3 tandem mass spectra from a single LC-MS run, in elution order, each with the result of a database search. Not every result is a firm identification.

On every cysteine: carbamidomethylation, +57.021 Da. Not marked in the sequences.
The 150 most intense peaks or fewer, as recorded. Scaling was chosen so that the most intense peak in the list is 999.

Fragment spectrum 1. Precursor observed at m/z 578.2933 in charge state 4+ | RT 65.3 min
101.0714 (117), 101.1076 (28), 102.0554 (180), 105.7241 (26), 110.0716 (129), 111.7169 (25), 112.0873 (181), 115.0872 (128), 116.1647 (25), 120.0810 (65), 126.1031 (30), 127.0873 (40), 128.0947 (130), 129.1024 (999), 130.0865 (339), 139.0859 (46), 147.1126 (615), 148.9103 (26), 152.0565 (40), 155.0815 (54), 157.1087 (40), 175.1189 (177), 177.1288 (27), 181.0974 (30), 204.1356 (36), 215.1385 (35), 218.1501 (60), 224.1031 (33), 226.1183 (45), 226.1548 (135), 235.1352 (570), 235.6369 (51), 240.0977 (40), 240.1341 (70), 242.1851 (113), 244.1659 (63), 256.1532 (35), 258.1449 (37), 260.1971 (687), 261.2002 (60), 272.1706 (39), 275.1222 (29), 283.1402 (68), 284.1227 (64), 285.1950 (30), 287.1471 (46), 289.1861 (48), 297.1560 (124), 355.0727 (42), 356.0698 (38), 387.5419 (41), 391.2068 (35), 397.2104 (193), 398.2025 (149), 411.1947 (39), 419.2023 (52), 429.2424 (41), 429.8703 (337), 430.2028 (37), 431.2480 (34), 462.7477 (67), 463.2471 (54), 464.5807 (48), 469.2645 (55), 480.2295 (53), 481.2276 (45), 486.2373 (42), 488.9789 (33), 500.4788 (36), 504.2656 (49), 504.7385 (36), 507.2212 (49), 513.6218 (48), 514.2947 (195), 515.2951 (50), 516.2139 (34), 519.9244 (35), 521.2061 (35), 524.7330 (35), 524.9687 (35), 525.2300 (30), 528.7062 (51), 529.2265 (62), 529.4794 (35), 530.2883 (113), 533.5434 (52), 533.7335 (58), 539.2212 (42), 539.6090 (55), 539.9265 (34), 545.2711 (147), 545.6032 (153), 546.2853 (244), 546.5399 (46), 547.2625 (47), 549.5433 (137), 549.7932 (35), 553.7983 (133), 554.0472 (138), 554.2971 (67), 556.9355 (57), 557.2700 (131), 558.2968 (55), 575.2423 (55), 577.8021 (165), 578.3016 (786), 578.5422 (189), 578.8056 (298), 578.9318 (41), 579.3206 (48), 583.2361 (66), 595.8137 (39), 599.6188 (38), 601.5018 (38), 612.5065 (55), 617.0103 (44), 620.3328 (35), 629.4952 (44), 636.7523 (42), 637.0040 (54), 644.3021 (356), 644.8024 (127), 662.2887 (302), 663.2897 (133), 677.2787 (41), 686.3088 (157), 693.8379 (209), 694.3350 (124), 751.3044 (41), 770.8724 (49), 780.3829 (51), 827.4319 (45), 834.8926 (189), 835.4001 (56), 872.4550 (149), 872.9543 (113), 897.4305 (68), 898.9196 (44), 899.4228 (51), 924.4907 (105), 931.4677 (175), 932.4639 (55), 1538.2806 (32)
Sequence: RRSS(ph)PSARPPDVPGQQPQAAK
Conf.: 80%
Not ruled out: RRS(ph)SPSARPPDVPGQQPQAAK (confidence 15%)
Same sequence; the site is what is uncertain.
Species: Homo sapiens
Ion assignments for the leading candidate:
ion	m/z
Q immonium	101.07
K immonium	101.11
R-NH3 immonium	112.09
y1-H2O	129.10
y1-NH3	130.09
y1	147.11
b2²⁺	157.11
y2	218.15
b4-H3PO4²⁺	235.14
b4-H3PO4²⁺ 13C	235.64
b4-H2O²⁺	275.12
int(PGQ)	283.14
b4²⁺	284.12
y3	289.19
int(PQA)	297.16
int(PGQQ)	411.19
b11³⁺	429.87
b11³⁺ 13C	430.20
y9²⁺	462.75
y9²⁺ 13C	463.25
b4-H3PO4	469.26
y5	514.29
y5 13C	515.30
p-H3PO4⁴⁺	553.80
p-H3PO4⁴⁺ 13C	554.05
p-H3PO4⁴⁺ 13C2	554.30
b15³⁺	556.94
b16³⁺	599.62
b11²⁺	644.30
b11²⁺ 13C	644.80
b12²⁺	693.84
b12²⁺ 13C	694.34
b14²⁺	770.87
y8	827.43
b15²⁺	834.89
b15²⁺ 13C	835.40
y17²⁺	872.46
y17²⁺ 13C	872.95
b16²⁺	898.92
b16²⁺ 13C	899.42
y9	924.49

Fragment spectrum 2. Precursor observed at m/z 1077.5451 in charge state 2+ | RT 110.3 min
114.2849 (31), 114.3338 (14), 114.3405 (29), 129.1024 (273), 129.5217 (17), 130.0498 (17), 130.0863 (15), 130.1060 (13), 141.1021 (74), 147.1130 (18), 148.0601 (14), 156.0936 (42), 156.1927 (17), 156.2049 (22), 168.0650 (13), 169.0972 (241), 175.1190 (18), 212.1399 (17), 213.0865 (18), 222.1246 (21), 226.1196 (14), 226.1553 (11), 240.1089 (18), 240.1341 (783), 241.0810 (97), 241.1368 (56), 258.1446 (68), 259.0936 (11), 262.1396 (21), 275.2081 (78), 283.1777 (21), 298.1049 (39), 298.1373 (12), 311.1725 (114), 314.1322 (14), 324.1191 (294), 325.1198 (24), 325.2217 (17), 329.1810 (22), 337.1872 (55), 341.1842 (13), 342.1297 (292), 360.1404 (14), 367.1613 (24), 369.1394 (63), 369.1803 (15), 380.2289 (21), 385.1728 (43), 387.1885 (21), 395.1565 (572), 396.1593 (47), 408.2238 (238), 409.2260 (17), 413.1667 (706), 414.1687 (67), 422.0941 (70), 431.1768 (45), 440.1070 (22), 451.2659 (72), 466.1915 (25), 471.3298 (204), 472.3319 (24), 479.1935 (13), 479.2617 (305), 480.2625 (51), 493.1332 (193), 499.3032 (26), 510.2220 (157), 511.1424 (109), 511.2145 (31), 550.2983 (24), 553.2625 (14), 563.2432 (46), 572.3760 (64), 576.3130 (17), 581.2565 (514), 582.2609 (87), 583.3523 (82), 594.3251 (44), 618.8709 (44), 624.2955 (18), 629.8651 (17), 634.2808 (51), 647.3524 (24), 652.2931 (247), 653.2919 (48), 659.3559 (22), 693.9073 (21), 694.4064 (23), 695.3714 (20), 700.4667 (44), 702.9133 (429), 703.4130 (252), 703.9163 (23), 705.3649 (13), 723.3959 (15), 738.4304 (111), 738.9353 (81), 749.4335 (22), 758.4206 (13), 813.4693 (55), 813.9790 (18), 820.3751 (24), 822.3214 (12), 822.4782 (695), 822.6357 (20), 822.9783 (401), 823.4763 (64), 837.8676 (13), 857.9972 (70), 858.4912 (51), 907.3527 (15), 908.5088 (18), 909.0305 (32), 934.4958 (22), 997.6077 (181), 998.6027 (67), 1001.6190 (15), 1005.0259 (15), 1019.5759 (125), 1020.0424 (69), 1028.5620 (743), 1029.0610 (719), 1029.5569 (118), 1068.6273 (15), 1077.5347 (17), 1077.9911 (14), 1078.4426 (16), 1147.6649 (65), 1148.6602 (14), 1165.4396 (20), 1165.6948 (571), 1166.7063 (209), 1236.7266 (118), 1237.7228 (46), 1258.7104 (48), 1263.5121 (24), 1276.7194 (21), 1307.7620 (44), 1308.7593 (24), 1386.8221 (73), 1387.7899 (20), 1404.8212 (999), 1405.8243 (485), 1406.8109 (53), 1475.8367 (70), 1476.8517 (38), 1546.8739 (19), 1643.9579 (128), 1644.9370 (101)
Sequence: (ac)-S(ph)ETAPAAPAAPAPAEKTPVKK
Conf.: 98%
Not ruled out: none in contention
Calculated monoisotopic mass: 2153.0770 Da; Error: -0.6 ppm; Species: Homo sapiens
Ion assignments:
ion	m/z
y1-H2O	129.10
y1-NH3	130.09
int(AP-CO)	141.10
y1	147.11
int(AP)	169.10
int(APA)	240.13
b2-H3PO4	241.08
int(APA) 13C	241.14
int(EK)	258.14
y2	275.21
int(PAE)	298.14
int(APAA)	311.17
int(PVK)	325.22
int(AEK)	329.18
int(PAAP)	337.19
int(TAPA)	341.18
b3-H3PO4	342.13
int(PAAPA)	408.22
int(PAAPA) 13C	409.23
b4-H3PO4	413.17
b4-H3PO4 13C	414.17
b3-H2O	422.09
b3	440.11
y4	471.33
y4 13C	472.33
int(PAAPAA)	479.26
int(PAAPAA) 13C	480.26
b4-H2O	493.13
b5-H3PO4	510.22
b4	511.14
y5	572.38
b6-H3PO4	581.26
b6-H3PO4 13C	582.26
y11²⁺	583.35
int(PAPAEK)	594.33
y12²⁺	618.87
b7-H3PO4	652.29
b7-H3PO4 13C	653.29
y14-H2O²⁺	693.91
y14-NH3²⁺	694.41
y6	700.47
y14²⁺	702.91
y14²⁺ 13C	703.41
y14²⁺ 13C2	703.92
y15²⁺	738.43
y15²⁺ 13C	738.94
y17-H2O²⁺	813.47
b9-H3PO4	820.38
y17²⁺	822.48
y17²⁺ 13C	822.98
y17²⁺ 13C2	823.48
y18²⁺	858.00
y18²⁺ 13C	858.49
y19²⁺	908.51
y9	997.61
y9 13C	998.60
p-H3PO4²⁺	1028.56
p-H3PO4²⁺ 13C	1029.06
p-H3PO4²⁺ 13C2	1029.56
y10	1068.63
y11-H2O	1147.66
y11-H2O 13C	1148.66
y11	1165.69
y11 13C	1166.71
y12	1236.73
y12 13C	1237.72
y13	1307.76
y13 13C	1308.76
y14-H2O	1386.82
y14-NH3	1387.79
y14	1404.82
y14 13C	1405.82
y15	1475.84
y15 13C	1476.85
y16	1546.87
y17	1643.96

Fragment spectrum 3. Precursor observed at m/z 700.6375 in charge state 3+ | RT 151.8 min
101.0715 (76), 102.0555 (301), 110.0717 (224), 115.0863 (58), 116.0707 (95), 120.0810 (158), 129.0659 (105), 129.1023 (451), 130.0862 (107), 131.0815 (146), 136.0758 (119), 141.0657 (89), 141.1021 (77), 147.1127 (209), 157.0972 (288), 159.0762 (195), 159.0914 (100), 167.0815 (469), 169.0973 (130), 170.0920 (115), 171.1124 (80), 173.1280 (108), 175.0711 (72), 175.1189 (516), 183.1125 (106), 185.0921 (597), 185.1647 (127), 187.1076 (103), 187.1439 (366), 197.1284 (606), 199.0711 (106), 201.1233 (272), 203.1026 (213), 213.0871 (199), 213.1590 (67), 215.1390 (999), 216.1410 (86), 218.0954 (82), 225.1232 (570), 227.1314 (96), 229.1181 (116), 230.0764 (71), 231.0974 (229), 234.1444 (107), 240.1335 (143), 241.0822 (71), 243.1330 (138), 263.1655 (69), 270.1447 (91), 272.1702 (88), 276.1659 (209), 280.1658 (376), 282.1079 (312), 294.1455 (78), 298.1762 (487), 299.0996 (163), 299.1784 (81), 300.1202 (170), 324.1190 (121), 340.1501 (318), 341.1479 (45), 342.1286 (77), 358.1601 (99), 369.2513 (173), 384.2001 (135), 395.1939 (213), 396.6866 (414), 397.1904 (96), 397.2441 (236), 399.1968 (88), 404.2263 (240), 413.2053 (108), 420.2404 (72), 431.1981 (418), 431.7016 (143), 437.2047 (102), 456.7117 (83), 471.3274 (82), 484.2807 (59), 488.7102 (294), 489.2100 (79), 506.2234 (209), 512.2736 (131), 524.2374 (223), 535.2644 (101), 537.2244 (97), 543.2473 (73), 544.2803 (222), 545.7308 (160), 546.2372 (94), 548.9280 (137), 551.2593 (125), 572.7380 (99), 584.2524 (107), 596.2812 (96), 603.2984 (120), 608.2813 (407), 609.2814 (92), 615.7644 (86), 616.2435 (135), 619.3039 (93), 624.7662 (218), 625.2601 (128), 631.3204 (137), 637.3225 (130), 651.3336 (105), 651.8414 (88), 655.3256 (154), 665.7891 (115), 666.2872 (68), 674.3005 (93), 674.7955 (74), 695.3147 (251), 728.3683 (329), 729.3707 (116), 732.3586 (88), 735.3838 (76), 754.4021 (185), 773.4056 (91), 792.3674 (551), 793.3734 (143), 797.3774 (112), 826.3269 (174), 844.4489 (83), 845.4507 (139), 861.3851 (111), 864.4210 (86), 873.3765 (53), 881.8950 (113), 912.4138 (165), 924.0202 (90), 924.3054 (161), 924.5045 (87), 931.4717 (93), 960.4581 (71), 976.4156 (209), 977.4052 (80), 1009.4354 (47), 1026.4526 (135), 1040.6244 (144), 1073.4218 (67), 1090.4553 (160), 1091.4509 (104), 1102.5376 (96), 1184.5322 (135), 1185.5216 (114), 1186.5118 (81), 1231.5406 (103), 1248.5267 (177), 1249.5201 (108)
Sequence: ELDPSLVSANDS(ph)PSGM(ox)QTR
Conf.: 99%
Not ruled out: none in contention
Calculated monoisotopic mass: 2098.8878 Da; Error: +1.4 ppm; Species: Homo sapiens
Ion assignments:
ion	m/z
Q immonium	101.07
a1	102.06
y1	175.12
a2	215.14
a2 13C	216.14
b2-H2O	225.12
b2	243.13
y2	276.17
int(PSL-H2O)	280.17
int(DPS-H2O)	282.11
int(PSL)	298.18
int(PSL) 13C	299.18
int(DPS)	300.12
b3-H2O	340.15
b3	358.16
y7²⁺	396.69
y7²⁺ 13C	397.19
int(PSLV)	397.24
y3	404.23
int(LDPS)	413.21
y8-H3PO4²⁺	431.20
y8-H3PO4²⁺ 13C	431.70
b4-H2O	437.20
y9-H3PO4²⁺	488.71
y9-H3PO4²⁺ 13C	489.21
b5-H2O	524.24
y5-CH4SO	544.28
y10-H3PO4²⁺	545.73
y10-H3PO4²⁺ 13C	546.24
y4	551.26
y5	608.28
y5 13C	609.28
y12-H3PO4²⁺	624.77
b6-H2O	637.32
b6	655.33
y13-H3PO4²⁺	674.30
y6	695.31
y7-CH4SO	728.37
y7-CH4SO 13C	729.37
b7	754.40
y7	792.37
y7 13C	793.37
y8-H3PO4	861.39
y9-H3PO4	976.42
y18-NH3²⁺	977.41
y10-H3PO4	1090.46
y10-H3PO4 13C	1091.45
y12-H3PO4	1248.53
y12-H3PO4 13C	1249.52

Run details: The sample originates from Homo sapiens. The sample: health: multiple myeloma; strain: MM.1S; extract: phosphopeptide enrichment (Fe3+-IMAC). Protein digestion was performed with trypsin. Precursors were fragmented using HCD; instrument: Q Exactive Plus.